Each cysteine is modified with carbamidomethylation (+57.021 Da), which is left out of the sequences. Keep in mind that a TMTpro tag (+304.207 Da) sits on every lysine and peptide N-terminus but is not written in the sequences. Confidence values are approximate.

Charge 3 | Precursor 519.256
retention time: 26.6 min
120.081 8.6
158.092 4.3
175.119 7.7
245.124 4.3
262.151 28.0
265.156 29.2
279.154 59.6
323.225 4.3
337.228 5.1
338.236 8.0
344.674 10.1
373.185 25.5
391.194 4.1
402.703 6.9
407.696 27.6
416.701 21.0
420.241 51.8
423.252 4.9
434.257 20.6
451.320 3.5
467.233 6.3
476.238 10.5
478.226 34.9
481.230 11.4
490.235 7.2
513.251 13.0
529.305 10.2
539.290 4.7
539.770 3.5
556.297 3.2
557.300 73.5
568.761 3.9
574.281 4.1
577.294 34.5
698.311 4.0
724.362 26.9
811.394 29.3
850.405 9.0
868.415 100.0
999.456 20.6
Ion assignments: {"imm. F": 120.08, "y1-NH3": 158.09, "y1": 175.12, "y2-NH3": 245.12, "y2": 262.15, "b2²⁺": 279.15, "b3²⁺": 344.67, "b4²⁺": 373.19, "y3": 391.19, "b5-H2O²⁺": 407.70, "b5²⁺": 416.70, "b1": 420.24, "y4": 478.23, "b6-H2O²⁺": 481.23, "b6²⁺": 490.24, "p-H2O³⁺": 513.25, "a2": 529.31, "b2-H2O": 539.29, "b7²⁺": 539.77, "b2": 557.30, "y10²⁺": 568.76, "b8-H2O²⁺": 574.28, "y5": 577.29, "y6": 724.36, "y7": 811.39, "y8-H2O": 850.41, "y8": 868.42, "y9": 999.46}
ID: DHMGSFVSESR
Assignment confidence: confident
Other contenders: none found
Molecular formula: C59[13C]7H103N17[15N]2O22S
Theoretical neutral mass: 1554.7421 Da
Intensity explained: 86%
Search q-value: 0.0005
Observed mass: 1554.746 Da

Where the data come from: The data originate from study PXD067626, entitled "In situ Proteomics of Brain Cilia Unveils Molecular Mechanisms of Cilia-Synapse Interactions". The sample was obtained from Mus musculus. The sample: extract: streptavidin-enriched biotinylated proteins; fraction: fraction 4. Protease for the digest: trypsin. Fragmentation by HCD.